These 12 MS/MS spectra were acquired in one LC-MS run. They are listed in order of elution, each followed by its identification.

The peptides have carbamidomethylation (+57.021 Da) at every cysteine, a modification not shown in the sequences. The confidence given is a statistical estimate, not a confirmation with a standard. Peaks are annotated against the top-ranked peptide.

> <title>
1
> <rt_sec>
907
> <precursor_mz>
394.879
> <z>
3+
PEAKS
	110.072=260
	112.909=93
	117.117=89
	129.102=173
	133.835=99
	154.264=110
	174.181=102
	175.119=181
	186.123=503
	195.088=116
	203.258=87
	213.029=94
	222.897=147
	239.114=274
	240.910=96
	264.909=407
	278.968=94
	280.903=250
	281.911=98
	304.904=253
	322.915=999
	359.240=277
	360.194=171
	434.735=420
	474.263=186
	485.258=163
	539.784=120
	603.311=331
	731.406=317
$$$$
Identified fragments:
175.119 → y1 +R
359.240 → y3 +AL
474.263 → y4 +D
603.311 → y5 +E
731.406 → y6 +K
434.735 → y7++ +H
485.258 → y8++ +T
186.123 → a2
239.114 → internal-TH
110.072 → immonium H
Suggested sequence: NVTHKEDALR
How sure: 0.99
Molecular formula: C49H83N17O17
Calculated mass: 1181.6153 Da
Order taken from the database: N1-V2, A8-L9

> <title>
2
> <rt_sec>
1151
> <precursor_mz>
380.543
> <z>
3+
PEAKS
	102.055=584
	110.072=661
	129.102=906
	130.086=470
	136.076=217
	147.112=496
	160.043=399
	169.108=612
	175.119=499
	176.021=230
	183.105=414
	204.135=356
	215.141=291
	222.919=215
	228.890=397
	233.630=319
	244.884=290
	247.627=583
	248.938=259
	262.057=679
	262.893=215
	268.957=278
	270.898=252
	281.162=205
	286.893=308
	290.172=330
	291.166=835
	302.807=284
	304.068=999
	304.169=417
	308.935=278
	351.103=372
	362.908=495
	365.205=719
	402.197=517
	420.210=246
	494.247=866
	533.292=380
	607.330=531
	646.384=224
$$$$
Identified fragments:
147.112 → y1 +K
204.135 → y2 +G
291.166 → y3 +S
420.210 → y4 +E
533.292 → y5 +L
646.384 → y6 +L
365.205 → b3 +RAH
183.105 → b3++
494.247 → b4 +E
247.627 → b4++
607.330 → b5 +L
304.169 → b5++
129.102 → y1-H2O
130.086 → y1-NH3
402.197 → y4-H2O
102.055 → immonium E
110.072 → immonium H
Suggested sequence: RAHELLESGK
How sure: 0.99
Molecular formula: C48H82N16O16
Calculated mass: 1138.6095 Da
Order taken from the database: R1-H3

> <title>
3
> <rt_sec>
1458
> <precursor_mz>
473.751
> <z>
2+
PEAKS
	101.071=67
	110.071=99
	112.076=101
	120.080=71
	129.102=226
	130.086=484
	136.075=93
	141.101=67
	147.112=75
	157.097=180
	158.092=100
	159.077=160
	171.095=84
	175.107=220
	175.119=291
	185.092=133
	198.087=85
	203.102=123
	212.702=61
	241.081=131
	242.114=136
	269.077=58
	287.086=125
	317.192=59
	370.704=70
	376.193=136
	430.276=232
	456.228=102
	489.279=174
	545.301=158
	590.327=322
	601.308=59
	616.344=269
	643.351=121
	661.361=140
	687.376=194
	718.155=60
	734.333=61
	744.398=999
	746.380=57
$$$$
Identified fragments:
175.119 → y1 +R
317.192 → y3 +AA
430.276 → y4 +L
545.301 → y5 +D
616.344 → y6 +A
687.376 → y7 +A
744.398 → y8 +G
203.102 → b2 +TT
158.092 → y1-NH3
185.092 → b2-H2O
242.114 → b3-H2O
175.107 → a2
159.077 → internal-TG
Suggested sequence: TTGAADLAAR
How sure: 0.99
Molecular formula: C38H67N13O15
Calculated mass: 945.4880 Da
Order taken from the database: none

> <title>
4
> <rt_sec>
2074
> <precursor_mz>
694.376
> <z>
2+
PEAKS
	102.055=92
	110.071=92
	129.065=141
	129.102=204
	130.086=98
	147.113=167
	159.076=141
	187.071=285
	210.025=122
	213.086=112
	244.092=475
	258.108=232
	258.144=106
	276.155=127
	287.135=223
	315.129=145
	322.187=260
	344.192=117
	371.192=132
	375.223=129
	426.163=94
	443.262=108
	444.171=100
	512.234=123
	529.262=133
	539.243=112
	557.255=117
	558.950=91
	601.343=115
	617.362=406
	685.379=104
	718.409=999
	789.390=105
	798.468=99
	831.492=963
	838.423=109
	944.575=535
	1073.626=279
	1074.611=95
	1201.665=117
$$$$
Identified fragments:
147.113 → y1 +K
276.155 → y2 +E
375.223 → y3 +V
617.362 → y6 +GGK
718.409 → y7 +T
831.492 → y8 +L
944.575 → y9 +L
1073.626 → y10 +E
601.343 → y12++ +GA
187.071 → b2 +GE
244.092 → b3 +G
315.129 → b4 +A
444.171 → b5 +E
557.255 → b6 +L
129.102 → y1-H2O
130.086 → y1-NH3
258.144 → y2-H2O
426.163 → b5-H2O
539.243 → b6-H2O
159.076 → a2
287.135 → a4
529.262 → a6
129.065 → internal-GA
258.108 → internal-EGA
344.192 → internal-TGGK
371.192 → internal-GAEL
102.055 → immonium E
Suggested sequence: GEGAELLTGGKVEK
How sure: 0.99
Molecular formula: C59H102N16O22
Calculated mass: 1386.7355 Da
Order taken from the database: G1-E2, G9-K11

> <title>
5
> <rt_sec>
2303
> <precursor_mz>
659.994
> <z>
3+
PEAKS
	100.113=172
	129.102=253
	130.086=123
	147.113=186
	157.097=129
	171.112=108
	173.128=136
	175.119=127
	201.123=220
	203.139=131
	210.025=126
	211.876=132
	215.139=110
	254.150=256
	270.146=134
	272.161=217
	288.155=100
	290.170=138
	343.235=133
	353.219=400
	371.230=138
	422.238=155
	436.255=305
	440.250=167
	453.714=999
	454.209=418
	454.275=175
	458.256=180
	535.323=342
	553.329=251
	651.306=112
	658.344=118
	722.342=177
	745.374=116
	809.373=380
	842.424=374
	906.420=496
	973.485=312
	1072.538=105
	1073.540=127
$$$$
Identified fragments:
147.113 → y1 +K
651.306 → y5
722.342 → y6 +A
809.373 → y7 +S
906.420 → y8 +P
453.714 → y8++
201.123 → b2 +LS
288.155 → b3 +S
973.485 → b9
1072.538 → b10 +V
129.102 → y1-H2O
130.086 → y1-NH3
343.235 → y3-CH4SO
658.344 → y6-CH4SO
745.374 → y7-CH4SO
842.424 → y8-CH4SO
270.146 → b3-H2O
173.128 → a2
254.150 → internal-GVP
353.219 → internal-IKE-H2O
371.230 → internal-IKE
1073.540 → b10 isotope
Suggested sequence: LSSIKEEEGVPSAEDM(+15.99)IK
How sure: 0.90
Molecular formula: C83H140N20O33S
Calculated mass: 1976.9612 Da
Order taken from the database: L1-S2, I4-G9, E14-I17

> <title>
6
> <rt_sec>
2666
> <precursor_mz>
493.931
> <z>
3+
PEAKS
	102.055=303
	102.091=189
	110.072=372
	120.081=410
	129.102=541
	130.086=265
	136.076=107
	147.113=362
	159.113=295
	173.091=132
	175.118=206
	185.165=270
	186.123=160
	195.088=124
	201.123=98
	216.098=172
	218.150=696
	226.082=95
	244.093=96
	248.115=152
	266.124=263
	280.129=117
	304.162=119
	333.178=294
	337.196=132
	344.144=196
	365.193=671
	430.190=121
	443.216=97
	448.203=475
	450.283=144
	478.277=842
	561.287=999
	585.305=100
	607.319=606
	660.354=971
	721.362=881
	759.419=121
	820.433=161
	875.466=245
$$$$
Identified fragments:
147.113 → y1 +K
218.150 → y2 +A
333.178 → y3 +D
448.203 → y4 +D
561.287 → y5 +I
660.354 → y6 +V
759.419 → y7 +V
195.088 → b2 +HG
266.124 → b3 +A
365.193 → b4 +V
478.277 → b5 +L
607.319 → b6 +E
304.162 → b6++
721.362 → b7 +N
820.433 → b8 +V
129.102 → y1-H2O
130.086 → y1-NH3
201.123 → y2-NH3
430.190 → y4-H2O
248.115 → b3-H2O
337.196 → a4
450.283 → a5
216.098 → internal-EN-CO
226.082 → internal-EN-H2O
244.093 → internal-EN
344.144 → internal-IDD
443.216 → internal-VIDD
102.055 → immonium E
110.072 → immonium H
Suggested sequence: HGAVLENVVIDDAK
How sure: 0.99
Molecular formula: C64H106N18O22
Calculated mass: 1478.7729 Da
Order taken from the database: H1-G2

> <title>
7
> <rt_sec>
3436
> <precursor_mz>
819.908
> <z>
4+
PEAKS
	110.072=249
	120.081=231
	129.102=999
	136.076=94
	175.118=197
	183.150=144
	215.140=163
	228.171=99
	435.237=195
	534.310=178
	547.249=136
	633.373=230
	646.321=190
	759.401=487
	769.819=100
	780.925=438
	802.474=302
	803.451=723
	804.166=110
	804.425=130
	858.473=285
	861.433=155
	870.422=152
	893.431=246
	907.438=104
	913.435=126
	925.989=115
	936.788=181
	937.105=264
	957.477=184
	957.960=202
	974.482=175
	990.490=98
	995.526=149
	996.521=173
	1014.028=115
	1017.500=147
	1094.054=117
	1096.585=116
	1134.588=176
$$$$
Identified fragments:
175.118 → y1 +R
547.249 → y4 +ENE
646.321 → y5 +V
759.401 → y6 +L
858.473 → y7 +V
995.526 → y8 +H
1096.585 → y9 +T
907.438 → y24+++
228.171 → b2 +KV
110.072 → immonium H
120.081 → immonium F
Suggested sequence: KVEISESGDSSFIKGDQMELTHVLVENER
How sure: 0.90
Molecular formula: C139H226N38O51S
Calculated mass: 3275.5980 Da
Order taken from the database: K1-V2, E3-S5, E6-L20, E26-E28

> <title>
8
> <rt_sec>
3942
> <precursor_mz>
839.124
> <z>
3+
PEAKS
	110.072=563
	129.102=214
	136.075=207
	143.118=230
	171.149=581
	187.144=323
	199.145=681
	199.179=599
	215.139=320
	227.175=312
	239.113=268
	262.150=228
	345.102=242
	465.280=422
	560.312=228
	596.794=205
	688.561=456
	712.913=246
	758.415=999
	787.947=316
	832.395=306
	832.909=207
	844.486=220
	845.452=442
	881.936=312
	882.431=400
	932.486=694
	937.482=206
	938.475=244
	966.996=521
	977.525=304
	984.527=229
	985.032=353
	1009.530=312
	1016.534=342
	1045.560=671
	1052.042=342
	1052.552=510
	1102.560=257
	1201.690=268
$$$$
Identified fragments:
560.312 → y5
832.395 → y15++
881.936 → y16++ +V
938.475 → y17++ +I
966.996 → y18++ +G
1052.042 → y20++ +GL
1102.560 → y21++ +T
199.145 → b2 +VV
171.149 → a2
882.431 → y16++ isotope
1052.552 → y20++ isotope
Suggested sequence: VVITGLGIVSCLGNDKETVSANLR
How sure: 0.90
Molecular formula: C107H187N31O36S
Calculated mass: 2514.3476 Da
Order taken from the database: G5-L6, S10-V19, S20-R24

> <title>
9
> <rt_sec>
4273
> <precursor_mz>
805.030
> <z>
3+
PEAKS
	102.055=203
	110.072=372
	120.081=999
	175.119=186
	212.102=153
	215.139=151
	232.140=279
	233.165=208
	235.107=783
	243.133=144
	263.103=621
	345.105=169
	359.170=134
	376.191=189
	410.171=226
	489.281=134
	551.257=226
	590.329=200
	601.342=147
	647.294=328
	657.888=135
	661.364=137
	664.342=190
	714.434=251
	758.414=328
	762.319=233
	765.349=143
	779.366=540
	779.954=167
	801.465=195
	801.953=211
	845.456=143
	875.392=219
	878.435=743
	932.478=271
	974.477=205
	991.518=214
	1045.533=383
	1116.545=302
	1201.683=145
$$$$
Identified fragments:
175.119 → y1 +R
232.140 → y2 +G
647.294 → y5 +HYD
762.319 → y6 +D
875.392 → y7 +I
974.477 → y8 +V
1116.545 → y10 +AA
263.103 → b2 +DF
410.171 → b3 +F
235.107 → a2
102.055 → immonium E
110.072 → immonium H
120.081 → immonium F
Suggested sequence: DFFIDEDTWQAAVIDHYDGR
How sure: 0.90
Molecular formula: C109H149N27O36
Calculated mass: 2412.0659 Da
Order taken from the database: D1-F2, I4-Q10, H16-D18

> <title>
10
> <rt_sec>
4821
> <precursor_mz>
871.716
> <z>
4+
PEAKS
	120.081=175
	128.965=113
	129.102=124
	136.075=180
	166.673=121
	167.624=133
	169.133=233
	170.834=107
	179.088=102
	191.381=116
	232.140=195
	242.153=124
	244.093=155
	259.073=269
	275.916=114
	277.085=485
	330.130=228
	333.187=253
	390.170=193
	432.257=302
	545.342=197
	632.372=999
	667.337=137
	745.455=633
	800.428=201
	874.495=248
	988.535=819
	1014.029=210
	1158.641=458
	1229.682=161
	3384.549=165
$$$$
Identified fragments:
232.140 → y2 +GR
333.187 → y3 +T
432.257 → y4 +V
545.342 → y5 +I
632.372 → y6 +S
745.455 → y7 +I
874.495 → y8 +E
988.535 → y9 +N
1158.641 → y11 +GL
1229.682 → y12 +A
277.085 → b2 +EM(+15.99)
390.170 → b3 +L
1014.029 → b18++
259.073 → b2-H2O
244.093 → internal-NE
330.130 → internal-EEA
136.075 → immonium Y
Suggested sequence: EM(+15.99)LPVVNKPLIQYGVEEALDAGLNEISIVTGR
How sure: 0.90
Molecular formula: C154H255N39O50S
Calculated mass: 3482.8331 Da
Order taken from the database: E1-M2, P4-A18, L19-D20, G22-L23, G31-R32

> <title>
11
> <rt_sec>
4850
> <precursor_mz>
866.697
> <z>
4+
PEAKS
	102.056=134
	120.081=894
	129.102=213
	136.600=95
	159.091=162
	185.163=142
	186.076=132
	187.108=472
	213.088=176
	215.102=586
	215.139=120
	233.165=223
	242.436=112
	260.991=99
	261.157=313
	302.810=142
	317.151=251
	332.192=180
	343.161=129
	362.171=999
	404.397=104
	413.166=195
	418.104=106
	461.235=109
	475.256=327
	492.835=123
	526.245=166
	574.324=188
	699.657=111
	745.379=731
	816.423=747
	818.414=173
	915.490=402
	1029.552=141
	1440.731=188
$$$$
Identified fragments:
261.157 → y2 +NK
332.192 → y3 +A
461.235 → y4 +E
745.379 → y7 +GNL
816.423 → y8 +A
915.490 → y9 +V
1440.731 → y14
215.102 → b2 +DV
362.171 → b3 +F
475.256 → b4 +I
574.324 → b5 +V
129.102 → y1-H2O
187.108 → a2
213.088 → internal-PD
215.139 → internal-IT
343.161 → internal-VGAD
413.166 → internal-PDAE
102.056 → immonium E
120.081 → immonium F
Suggested sequence: DVFIVGADITEFVDNFKLPDAELVAGNLEANK
How sure: 0.90
Molecular formula: C157H243N37O51
Calculated mass: 3462.7559 Da
Order taken from the database: D1-V2, G6-L18, P19-L23, G26-L28, N31-K32

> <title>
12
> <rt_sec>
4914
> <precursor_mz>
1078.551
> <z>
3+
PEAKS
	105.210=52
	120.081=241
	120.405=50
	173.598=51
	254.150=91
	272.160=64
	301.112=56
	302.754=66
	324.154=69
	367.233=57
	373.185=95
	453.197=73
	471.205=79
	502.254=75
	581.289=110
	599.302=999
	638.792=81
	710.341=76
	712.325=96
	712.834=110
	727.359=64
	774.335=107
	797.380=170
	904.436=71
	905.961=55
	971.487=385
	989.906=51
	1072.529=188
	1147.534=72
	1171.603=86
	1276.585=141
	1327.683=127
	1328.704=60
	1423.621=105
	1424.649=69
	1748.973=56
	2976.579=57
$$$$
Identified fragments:
502.254 → y4
599.302 → y5 +P
727.359 → y6 +Q
971.487 → y8 +PF
1072.529 → y9 +T
1171.603 → y10 +V
301.112 → b3 +DAN
774.335 → b6 +WMR
1147.534 → b9 +PLY
1276.585 → b10 +E
638.792 → b10++
712.325 → b11++ +F
797.380 → b13++ +LG
581.289 → y5-H2O
710.341 → y6-NH3
324.154 → internal-PPE
373.185 → internal-PFQ
453.197 → internal-PPEE
120.081 → immonium F
Suggested sequence: DANWMRPLYEFLGLSVGIVTPFQPPEEK
How sure: 0.90
Molecular formula: C151H225N35O42S
Calculated mass: 3232.6267 Da
Order taken from the database: D1-N3, W4-R6, P7-Y9, L12-G13, L14-I18, P21-F22, P25-K28

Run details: The digesting enzyme was trypsin.